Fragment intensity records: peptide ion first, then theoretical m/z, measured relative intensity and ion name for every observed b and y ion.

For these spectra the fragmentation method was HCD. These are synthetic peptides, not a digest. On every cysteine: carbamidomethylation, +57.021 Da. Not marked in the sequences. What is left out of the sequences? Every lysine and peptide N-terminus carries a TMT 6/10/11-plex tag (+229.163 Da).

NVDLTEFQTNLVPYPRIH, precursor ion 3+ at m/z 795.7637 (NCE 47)
156.08	42	y_1
269.16	20	y_2
344.21	42	b_1
425.26	2	y_3
443.28	25	b_2
522.31	19	y_4
558.31	100	b_3
671.39	29	b_4
685.38	4	y_5
772.44	22	b_5
782.43	28	y_6
881.50	4	y_7
901.48	33	b_6
994.58	1	y_8
1021.54	1	y_17²⁺
1048.55	5	b_7
1108.63	1	y_9
1176.61	1	b_8

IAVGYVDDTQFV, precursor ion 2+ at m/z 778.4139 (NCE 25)
265.15	80	y_2
343.25	10	b_1
393.21	12	y_3
414.29	14	b_2
513.36	30	b_3
570.38	15	b_4
733.44	84	b_5
832.51	100	b_6
947.54	33	b_7
1062.57	46	b_8
1163.61	34	b_9
1291.67	74	b_10

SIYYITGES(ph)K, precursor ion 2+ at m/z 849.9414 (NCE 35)
317.20	92	b_1
376.28	60	y_1
430.29	99	b_2
543.27	4	y_2
593.35	95	b_3
756.41	100	b_4
830.39	5	y_5
869.50	51	b_5
970.54	21	b_6
1027.57	14	b_7
1156.61	11	b_8

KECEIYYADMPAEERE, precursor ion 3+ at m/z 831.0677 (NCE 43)
148.06	4	y_1
294.22	6	b_1²⁺
304.16	35	y_2
358.74	20	b_2²⁺
365.67	1	y_6²⁺
433.20	29	y_3
438.75	24	b_3²⁺
503.28	100	b_4²⁺
559.82	36	b_5²⁺
562.25	3	y_4
587.43	12	b_1
633.28	6	y_5
641.35	18	b_6²⁺
716.47	6	b_2
722.88	5	b_7²⁺
730.34	22	y_6
758.40	2	b_8²⁺
815.91	10	b_9²⁺
861.38	36	y_7
876.50	4	b_3
976.40	3	y_8
1005.54	13	b_4
1047.44	4	y_9
1118.63	4	b_5
1210.50	4	y_10
1281.69	2	b_6
1373.57	2	y_11

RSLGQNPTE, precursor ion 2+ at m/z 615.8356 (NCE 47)
148.06	24	y_1
249.11	64	y_2
322.21	25	b_4²⁺
346.16	33	y_3
386.24	45	b_5²⁺
443.26	75	b_6²⁺
473.30	11	b_2
491.79	15	b_7²⁺
586.39	10	b_3
643.41	95	b_4
771.47	73	b_5
885.51	100	b_6

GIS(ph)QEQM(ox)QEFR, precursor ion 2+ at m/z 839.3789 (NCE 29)
175.12	43	y_1
287.19	32	b_1
322.19	100	y_2
400.28	46	b_2
451.23	7	y_3
567.27	7	b_3
579.29	11	y_4
824.38	17	b_5
952.43	13	b_6
983.43	8	y_7
1111.48	18	y_8
1278.48	5	y_9
1503.64	5	b_10

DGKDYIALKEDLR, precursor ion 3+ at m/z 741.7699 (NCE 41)
175.12	24	y_1
288.20	100	y_2
345.20	11	b_1
380.24	1	b_3²⁺
402.22	1	b_2
403.23	4	y_3
437.76	21	b_4²⁺
445.27	3	y_5²⁺
519.29	6	b_5²⁺
532.27	1	y_4
537.33	1	y_7²⁺
575.83	3	b_6²⁺
611.35	4	b_7²⁺
667.89	2	b_8²⁺
675.40	4	y_9²⁺
759.48	2	b_3
846.52	1	b_9²⁺
874.50	8	b_4
889.53	3	y_5
911.04	2	b_10²⁺
911.55	1	y_11²⁺
940.06	3	y_12²⁺
968.55	11	b_11²⁺
1002.61	2	y_6
1025.10	2	b_12²⁺
1037.57	3	b_5
1073.65	3	y_7
1150.65	3	b_6
1186.74	1	y_8
1221.69	2	b_7
1349.80	3	y_9

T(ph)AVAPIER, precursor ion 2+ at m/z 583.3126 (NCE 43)
175.12	100	y_1
257.65	1	y_4²⁺
304.16	7	y_2
411.18	8	b_1
417.25	2	y_3
482.22	3	b_2
514.30	29	y_4
581.29	11	b_3
585.34	25	y_5
652.33	16	b_4
684.40	12	y_6
755.44	17	y_7

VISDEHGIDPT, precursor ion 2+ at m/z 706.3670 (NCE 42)
120.07	1	y_1
217.12	23	y_2
329.24	23	b_1
332.15	2	y_3
442.32	15	b_2
455.75	24	b_6²⁺
484.26	19	b_7²⁺
529.35	7	b_3
598.31	4	b_9²⁺
644.38	92	b_4
773.42	100	b_5
910.48	4	b_6
967.50	4	b_7

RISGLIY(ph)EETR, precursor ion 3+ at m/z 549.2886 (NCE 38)
175.12	38	y_1
193.64	17	b_1²⁺
276.17	100	y_2
293.70	8	b_3²⁺
322.21	33	b_4²⁺
378.75	39	b_5²⁺
386.27	6	b_1
405.21	15	y_3
435.29	52	b_6²⁺
445.69	10	y_6²⁺
534.25	19	y_4
556.81	35	b_7²⁺
621.33	41	b_8²⁺
643.41	8	b_4
685.85	41	b_9²⁺
736.37	6	b_10²⁺
756.49	13	b_5
777.28	52	y_5
869.58	5	b_6
890.37	28	y_6
1003.45	10	y_7
1060.47	4	y_8
1147.50	3	y_9

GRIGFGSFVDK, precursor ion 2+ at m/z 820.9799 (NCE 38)
287.19	6	b_1
376.28	100	y_1
443.29	16	b_2
491.30	16	y_2
526.30	2	b_8²⁺
590.37	6	y_3
613.40	2	b_4
633.35	16	b_10²⁺
677.89	2	y_10²⁺
737.44	4	y_4
760.47	2	b_5
817.49	2	b_6
824.47	4	y_5
881.49	6	y_6
1051.59	4	b_8
1085.58	10	y_8
1150.66	4	b_9
1198.67	6	y_9
1265.68	56	b_10

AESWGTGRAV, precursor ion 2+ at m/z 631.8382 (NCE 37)
118.09	11	y_1
189.12	29	y_2
301.21	44	b_1
345.22	5	y_3
402.25	26	y_4
417.22	2	y_8²⁺
430.25	58	b_2
503.29	5	y_5
517.28	48	b_3
537.78	100	b_8²⁺
560.32	27	y_6
573.30	17	b_9²⁺
703.36	33	b_4
746.39	16	y_7
760.38	43	b_5
833.43	53	y_8
861.43	20	b_6
918.45	14	b_7
962.47	24	y_9

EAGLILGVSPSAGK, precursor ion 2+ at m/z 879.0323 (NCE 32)
359.21	35	b_1
376.28	15	y_1
430.25	26	b_2
433.30	27	y_2
487.27	29	b_3
504.33	13	y_3
591.37	5	y_4
600.36	85	b_4
688.42	91	y_5
713.44	100	b_5
775.45	94	y_6
826.52	68	b_6
874.52	19	y_7
883.55	41	b_7
931.54	93	y_8
982.61	48	b_8
1044.63	69	y_9
1069.65	34	b_9
1157.71	28	y_10
1253.73	4	b_11
1270.79	5	y_11
1324.77	4	b_12
1327.81	13	y_12
1381.79	2	b_13
1398.85	13	y_13

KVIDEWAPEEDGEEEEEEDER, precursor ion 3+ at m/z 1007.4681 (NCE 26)
175.12	4	y_1
304.16	18	y_2
343.75	1	b_2²⁺
400.29	4	b_3²⁺
419.19	2	y_3
457.81	26	b_4²⁺
522.33	16	b_5²⁺
548.23	3	y_4
587.43	1	b_1
615.37	30	b_6²⁺
650.89	100	b_7²⁺
677.27	3	y_5
699.41	2	b_8²⁺
763.93	8	b_9²⁺
806.32	3	y_6
828.46	8	b_10²⁺
860.82	47	y_14²⁺
885.97	16	b_11²⁺
896.34	6	y_15²⁺
935.36	4	y_7
979.00	5	b_13²⁺
1043.52	3	b_14²⁺
1043.65	2	b_5
1064.40	5	y_8
1108.04	2	b_15²⁺
1229.73	5	b_6
1237.09	1	b_17²⁺
1250.47	9	y_10
1300.77	15	b_7
1359.12	5	b_19²⁺
1365.49	3	y_11
1423.64	1	b_20²⁺
1494.54	2	y_12
1720.63	8	y_14